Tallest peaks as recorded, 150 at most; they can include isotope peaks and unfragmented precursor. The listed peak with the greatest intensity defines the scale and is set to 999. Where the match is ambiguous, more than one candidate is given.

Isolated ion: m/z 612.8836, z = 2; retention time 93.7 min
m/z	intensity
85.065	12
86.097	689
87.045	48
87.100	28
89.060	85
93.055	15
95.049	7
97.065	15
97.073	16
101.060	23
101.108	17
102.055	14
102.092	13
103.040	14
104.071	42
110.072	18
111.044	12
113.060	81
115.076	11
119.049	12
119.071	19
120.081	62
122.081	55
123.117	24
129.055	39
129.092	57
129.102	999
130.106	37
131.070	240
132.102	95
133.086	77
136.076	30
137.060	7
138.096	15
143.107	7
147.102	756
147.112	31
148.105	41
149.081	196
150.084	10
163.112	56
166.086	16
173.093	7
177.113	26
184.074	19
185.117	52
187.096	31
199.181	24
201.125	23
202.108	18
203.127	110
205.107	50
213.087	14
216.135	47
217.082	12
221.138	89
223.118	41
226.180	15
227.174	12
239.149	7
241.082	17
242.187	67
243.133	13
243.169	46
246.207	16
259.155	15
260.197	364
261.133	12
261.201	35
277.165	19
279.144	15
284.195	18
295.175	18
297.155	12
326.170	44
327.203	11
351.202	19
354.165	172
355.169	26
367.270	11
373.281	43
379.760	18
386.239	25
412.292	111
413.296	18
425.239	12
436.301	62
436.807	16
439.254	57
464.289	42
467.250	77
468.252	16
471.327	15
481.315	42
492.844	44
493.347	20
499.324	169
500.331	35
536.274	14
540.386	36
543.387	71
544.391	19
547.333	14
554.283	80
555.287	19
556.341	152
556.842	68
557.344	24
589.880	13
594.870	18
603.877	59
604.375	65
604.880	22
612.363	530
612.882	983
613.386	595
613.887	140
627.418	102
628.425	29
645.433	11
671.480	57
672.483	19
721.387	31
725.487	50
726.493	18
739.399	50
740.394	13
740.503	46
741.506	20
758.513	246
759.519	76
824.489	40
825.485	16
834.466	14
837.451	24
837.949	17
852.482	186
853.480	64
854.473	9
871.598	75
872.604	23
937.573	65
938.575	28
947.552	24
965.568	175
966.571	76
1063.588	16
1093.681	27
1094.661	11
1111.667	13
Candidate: [-17.0265]-QELLSKGLIKL
Posterior probability: 99%
Mods: cyclisation to pyroglutamate on the N-terminus
Chemical formula: C57H101N13O16
Calculated mass: 1223.7489 Da
Error: +3.0 ppm
Share of listed intensity explained: 51%
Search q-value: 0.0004
Source protein: Small ribosomal subunit protein eS25 (RPS25, P62851)
Location: 89-99
Species: Homo sapiens
Residues whose order the peaks leave open: Q1-E2
Peak annotations: immonium L/I = 86.097 | immonium L/I iso1 = 87.100 | immonium K = 101.108 | immonium E = 102.055 | y1 = 132.102 | a2 = 213.087 | b2 = 241.082 | y2-H2O = 242.187 | y2-NH3 = 243.169 | y2 = 260.197 | y2 iso1 = 261.201 | internal GLI = 284.195 | a3 = 326.170 | b3 = 354.165 | b3 iso1 = 355.169 | y3 = 373.281 | y7++ = 379.760 | internal LSKG = 386.239 | internal KGLI = 412.292 | internal KGLI iso1 = 413.296 | y8++ = 436.301 | y8++ iso1 = 436.807 | a4 = 439.254 | b4 = 467.250 | b4 iso1 = 468.252 | y9++ = 492.844 | y9++ iso1 = 493.347 | b5-H2O = 536.274 | y5 = 543.387 | y5 iso1 = 544.391 | b10++ = 547.333 | b5 = 554.283 | b5 iso1 = 555.287 | parent-H2O++ = 603.877 | parent-NH3++ = 604.375 | parent-NH3++ iso1 = 604.880 | parent++ = 612.882 | parent++ iso1 = 613.386 | parent++ iso2 = 613.887 | y6 = 671.480 | y6 iso1 = 672.483 | b7-H2O = 721.387 | b7 = 739.399 | y7-H2O = 740.503 | y7-H2O iso1 = 741.506 | y7 = 758.513 | y7 iso1 = 759.519 | a8 = 824.489 | a8 iso1 = 825.485 | b8-H2O = 834.466 | b8 = 852.482 | b8 iso1 = 853.480 | y8 = 871.598 | y8 iso1 = 872.604 | a9 = 937.573 | a9 iso1 = 938.575 | b9-H2O = 947.552 | b9 = 965.568 | b9 iso1 = 966.571

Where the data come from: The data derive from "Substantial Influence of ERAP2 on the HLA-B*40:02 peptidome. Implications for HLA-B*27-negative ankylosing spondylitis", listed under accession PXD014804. Material from Homo sapiens was analysed. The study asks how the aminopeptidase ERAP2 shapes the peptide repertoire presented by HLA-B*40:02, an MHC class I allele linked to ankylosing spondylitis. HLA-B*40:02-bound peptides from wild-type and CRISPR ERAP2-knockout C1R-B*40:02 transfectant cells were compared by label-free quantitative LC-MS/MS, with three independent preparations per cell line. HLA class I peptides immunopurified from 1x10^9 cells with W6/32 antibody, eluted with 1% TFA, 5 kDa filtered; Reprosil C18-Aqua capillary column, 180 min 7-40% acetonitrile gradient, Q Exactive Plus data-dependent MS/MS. Recorded for this sample: strain: HMy2.C1R transfected with HLA-B*40:02; material: B lymphoblastoid cells; extract: HLA class I-bound peptides (W6/32 immunoaffinity, acid elution). Prep note: protease digestion skipped. Fragmentation mode: HCD.